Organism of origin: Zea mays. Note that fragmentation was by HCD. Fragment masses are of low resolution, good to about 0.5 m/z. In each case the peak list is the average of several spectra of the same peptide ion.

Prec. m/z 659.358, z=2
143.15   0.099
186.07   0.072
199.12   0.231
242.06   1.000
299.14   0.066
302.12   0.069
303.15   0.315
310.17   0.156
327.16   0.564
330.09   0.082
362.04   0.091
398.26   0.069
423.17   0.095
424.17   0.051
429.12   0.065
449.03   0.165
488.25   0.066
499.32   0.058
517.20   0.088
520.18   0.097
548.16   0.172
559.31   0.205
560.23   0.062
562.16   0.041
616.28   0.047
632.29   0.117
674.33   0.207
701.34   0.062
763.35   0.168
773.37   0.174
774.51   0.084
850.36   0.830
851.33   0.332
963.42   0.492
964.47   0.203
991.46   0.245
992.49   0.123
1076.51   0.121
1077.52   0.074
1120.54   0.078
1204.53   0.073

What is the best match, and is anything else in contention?
- LGALISMDDVVGK, probability 99%

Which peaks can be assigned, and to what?
143.15 (a2); 186.07 (y2-H2O); 242.06 (b3); 303.15 (y3); 327.16 (a4); 499.32 (y5-H2O); 517.20 (y5); 632.29 (y6); 763.35 (y7); 773.37 (a8); 850.36 (y8); 851.33 (y8 isotope); 963.42 (y9); 964.47 (y9 isotope); 1076.51 (y10); 1077.52 (y10 isotope); 1204.53 (y12)

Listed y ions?
y3, y5, y6, y7, y8, y9, y10 and y12.

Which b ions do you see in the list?
b3.